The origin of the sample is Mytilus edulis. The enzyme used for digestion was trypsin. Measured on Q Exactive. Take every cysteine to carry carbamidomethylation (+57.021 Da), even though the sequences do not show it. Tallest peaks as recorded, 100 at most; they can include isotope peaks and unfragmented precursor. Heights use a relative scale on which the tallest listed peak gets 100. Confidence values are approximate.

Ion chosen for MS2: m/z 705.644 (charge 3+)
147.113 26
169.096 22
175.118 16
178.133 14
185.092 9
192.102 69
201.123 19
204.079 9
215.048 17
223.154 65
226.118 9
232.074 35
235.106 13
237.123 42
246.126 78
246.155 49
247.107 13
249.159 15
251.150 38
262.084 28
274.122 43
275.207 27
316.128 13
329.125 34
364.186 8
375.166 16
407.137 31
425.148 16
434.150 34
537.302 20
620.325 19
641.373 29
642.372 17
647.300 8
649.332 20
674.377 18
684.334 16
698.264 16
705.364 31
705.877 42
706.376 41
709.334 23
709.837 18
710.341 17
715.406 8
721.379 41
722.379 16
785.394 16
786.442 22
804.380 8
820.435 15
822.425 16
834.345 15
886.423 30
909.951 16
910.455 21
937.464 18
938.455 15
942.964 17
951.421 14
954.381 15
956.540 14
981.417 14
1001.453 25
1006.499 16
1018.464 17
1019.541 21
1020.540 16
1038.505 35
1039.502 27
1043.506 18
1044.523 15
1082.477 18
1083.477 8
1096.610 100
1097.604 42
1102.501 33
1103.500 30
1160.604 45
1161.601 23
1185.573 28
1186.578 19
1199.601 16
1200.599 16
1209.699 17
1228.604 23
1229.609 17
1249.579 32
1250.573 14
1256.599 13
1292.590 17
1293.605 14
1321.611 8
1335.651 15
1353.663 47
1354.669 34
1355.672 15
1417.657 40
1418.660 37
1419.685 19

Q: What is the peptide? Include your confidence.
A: YTCLCPAFTDTTM[Oxidation]FDKK, near certain, 99%

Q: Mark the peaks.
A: y12-CH4SO at 1353.663, a2 at 237.123, y12 at 1417.657, y12 iso1 at 1418.660, y9-CH4SO at 1038.505, internal CPA at 329.125, internal CLC at 434.150, y12-CH4SO iso1 at 1354.669, y9 at 1102.501, y10 at 1249.579, b3-H2O at 407.137, y7 at 886.423, y9 iso1 at 1103.500, y10-CH4SO at 1185.573, y9-CH4SO iso1 at 1039.502, y2 at 275.207, y1 at 147.113, y8 at 1001.453, y12^2 at 709.334, y4 at 537.302, y10-CH4SO iso1 at 1186.578, y8-CH4SO at 937.464, y12^2 iso1 at 709.837, y12^2 iso2 at 710.341, b5 at 698.264, b3 at 425.148, internal TCL at 375.166, y6 at 785.394, y5 at 684.334, y12-CH4SO iso2 at 1355.672, y10 iso1 at 1250.573, b2-H2O at 247.107

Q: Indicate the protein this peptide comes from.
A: 15-hydroxyprostaglandin dehydrogenase [NAD(+)] (MEDL_37075, A0A8S3SW44), residues 178 to 194.

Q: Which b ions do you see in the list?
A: b3 and b5.

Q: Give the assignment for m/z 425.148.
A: m/z 425.148 is due to b3, that is, the first 3 residues (YTC), charge 1+.